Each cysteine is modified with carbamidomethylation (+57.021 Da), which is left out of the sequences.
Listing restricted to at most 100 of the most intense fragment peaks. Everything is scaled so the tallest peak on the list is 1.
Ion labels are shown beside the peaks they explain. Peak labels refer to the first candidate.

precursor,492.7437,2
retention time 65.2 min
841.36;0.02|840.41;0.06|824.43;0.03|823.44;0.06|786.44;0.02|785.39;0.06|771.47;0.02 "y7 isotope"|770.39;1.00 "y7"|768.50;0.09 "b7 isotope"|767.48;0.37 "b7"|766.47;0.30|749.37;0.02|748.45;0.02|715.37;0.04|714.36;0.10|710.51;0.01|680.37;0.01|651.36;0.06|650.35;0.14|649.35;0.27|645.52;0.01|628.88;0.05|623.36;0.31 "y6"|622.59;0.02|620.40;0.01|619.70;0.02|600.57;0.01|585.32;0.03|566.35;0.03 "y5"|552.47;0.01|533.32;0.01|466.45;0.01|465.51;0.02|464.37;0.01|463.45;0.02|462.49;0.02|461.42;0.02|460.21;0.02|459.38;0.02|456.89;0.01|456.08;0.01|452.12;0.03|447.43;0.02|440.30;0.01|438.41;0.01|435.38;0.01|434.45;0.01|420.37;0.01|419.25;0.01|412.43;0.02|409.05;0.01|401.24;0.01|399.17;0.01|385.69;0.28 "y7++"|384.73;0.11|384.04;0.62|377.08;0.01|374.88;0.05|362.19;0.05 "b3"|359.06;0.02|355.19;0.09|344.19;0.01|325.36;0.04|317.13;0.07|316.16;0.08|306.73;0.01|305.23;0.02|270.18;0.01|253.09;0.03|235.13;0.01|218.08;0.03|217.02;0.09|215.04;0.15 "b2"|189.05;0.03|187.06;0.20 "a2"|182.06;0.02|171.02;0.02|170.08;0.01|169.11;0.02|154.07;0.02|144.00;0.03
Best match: DVFGNFSAK - 99%
Modifications: none | Elemental formula: C45H65N11O14 | Calculated monoisotopic mass: 983.4712 Da | Explained intensity: 44% | Backbone bonds with an ion: 4 of 8 | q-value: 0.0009 | From protein: Uncharacterized protein (mhp539, Q600B7) | Observed mass: 983.473 Da | Residues whose order the peaks leave open: D1-V2, N5-S7, A8-K9

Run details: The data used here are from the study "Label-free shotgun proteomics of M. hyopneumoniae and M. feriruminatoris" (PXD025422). The study's record names Mesomycoplasma hyopneumoniae 232 and Mycoplasma feriruminatoris. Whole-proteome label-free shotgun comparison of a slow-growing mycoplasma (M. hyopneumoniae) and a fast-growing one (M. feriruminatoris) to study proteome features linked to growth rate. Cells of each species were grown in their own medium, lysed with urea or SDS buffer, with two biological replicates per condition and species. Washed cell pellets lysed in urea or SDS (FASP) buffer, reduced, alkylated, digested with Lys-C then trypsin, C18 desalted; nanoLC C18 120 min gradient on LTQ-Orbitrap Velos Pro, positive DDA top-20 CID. Experimental condition: strain: 232; material: cells; medium: Hayflick medium without glucose with 0.5% sodium pyruvate; time: 48 h growth. Protease for the digest: trypsin. MS/MS on LTQ Orbitrap Velos, fragmentation by CID. Fragment tolerance: 0.5 m/z.